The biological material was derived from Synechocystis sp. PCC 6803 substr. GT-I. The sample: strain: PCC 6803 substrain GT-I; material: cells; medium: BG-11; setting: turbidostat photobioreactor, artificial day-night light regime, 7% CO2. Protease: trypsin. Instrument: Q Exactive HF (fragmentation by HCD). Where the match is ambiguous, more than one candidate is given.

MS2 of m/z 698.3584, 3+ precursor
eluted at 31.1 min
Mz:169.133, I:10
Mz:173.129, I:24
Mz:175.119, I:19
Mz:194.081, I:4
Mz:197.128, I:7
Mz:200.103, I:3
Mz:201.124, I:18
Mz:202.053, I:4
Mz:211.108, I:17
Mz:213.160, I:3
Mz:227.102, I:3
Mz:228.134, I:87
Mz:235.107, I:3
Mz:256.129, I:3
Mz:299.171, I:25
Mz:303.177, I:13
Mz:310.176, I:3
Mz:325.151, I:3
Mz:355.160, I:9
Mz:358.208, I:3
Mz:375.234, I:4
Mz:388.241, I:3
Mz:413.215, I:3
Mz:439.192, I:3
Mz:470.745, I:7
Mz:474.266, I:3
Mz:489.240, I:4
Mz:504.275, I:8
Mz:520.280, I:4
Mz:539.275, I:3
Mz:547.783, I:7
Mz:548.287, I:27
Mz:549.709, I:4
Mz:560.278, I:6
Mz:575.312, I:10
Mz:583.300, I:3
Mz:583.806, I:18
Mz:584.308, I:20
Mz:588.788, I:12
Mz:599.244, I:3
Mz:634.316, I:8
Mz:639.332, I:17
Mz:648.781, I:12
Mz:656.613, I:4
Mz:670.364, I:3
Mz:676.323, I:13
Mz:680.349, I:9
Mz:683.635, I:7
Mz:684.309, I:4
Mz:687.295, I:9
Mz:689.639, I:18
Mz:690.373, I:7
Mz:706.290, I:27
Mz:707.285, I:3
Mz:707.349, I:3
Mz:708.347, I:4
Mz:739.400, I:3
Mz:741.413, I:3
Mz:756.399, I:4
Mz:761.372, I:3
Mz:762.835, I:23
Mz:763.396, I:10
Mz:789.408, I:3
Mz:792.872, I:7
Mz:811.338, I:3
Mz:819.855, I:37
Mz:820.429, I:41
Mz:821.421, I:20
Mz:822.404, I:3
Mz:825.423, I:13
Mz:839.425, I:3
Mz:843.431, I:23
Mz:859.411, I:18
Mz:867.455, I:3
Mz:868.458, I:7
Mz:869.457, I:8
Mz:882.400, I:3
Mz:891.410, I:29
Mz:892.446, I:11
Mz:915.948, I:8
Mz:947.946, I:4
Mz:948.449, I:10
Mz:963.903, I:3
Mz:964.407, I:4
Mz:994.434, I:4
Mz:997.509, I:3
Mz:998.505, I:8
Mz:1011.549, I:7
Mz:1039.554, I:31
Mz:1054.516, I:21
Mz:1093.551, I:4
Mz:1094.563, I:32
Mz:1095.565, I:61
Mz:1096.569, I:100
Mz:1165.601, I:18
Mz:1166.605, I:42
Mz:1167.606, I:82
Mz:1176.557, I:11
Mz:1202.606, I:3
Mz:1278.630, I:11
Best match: ELARNTASPVYAGSTAESLR
Est. probability: 99%
Modifications: none
Monoisotopic mass: 2092.0549 Da
Error: -0.7 ppm
Matched intensity: 14%
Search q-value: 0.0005
Taxon: Synechocystis sp.
Order not shown by the fragments: E1-N5, T6-A7, A12-G13, S14-T15, S18-L19
Ions assigned: 175.119 = y1 +R, 375.234 = y3 +SL, 504.275 = y4 +E, 575.312 = y5 +A, 763.396 = y7 +ST, 1054.516 = y10 +YAG, 584.308 = b5, 756.399 = b7 +TA, 843.431 = b8 +S, 470.745 = b9++ +P, 1039.554 = b10 +V, 520.280 = b10++, 1202.606 = b11 +Y, 358.208 = y3-NH3, 825.423 = b8-H2O, 413.215 = b8-H2O++